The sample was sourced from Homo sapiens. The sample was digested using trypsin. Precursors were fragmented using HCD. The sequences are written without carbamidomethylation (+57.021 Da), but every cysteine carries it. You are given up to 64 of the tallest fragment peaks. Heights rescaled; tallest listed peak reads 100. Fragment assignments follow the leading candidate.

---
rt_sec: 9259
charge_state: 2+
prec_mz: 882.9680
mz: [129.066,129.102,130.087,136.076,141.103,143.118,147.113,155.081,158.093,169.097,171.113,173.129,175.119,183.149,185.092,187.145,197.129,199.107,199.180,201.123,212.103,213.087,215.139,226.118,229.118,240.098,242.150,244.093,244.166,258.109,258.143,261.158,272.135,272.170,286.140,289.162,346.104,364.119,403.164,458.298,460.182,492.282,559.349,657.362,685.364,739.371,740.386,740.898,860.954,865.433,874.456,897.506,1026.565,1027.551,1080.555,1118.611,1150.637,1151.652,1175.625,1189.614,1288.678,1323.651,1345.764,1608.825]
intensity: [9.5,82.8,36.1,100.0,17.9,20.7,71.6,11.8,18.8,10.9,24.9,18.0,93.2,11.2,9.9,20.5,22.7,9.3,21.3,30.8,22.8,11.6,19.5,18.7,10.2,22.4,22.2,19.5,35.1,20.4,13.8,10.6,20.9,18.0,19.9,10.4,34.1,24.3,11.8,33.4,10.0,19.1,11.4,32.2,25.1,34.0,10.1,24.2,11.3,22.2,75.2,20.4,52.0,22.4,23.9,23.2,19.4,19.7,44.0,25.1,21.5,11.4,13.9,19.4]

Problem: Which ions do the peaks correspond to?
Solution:
mz,ion
175.119,y1
289.162,y2
739.371,y6
1080.555,y9
1323.651,y11
1608.825,y14
685.364,b6
897.506,b8
1026.565,b9
1189.614,b10
1288.678,b11
158.093,y1-NH3
272.135,y2-NH3
657.362,a6
874.456,p-NH3++
136.076,immonium Y

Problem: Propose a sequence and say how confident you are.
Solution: RATLNELVEYVSTNR
P(correct): 99%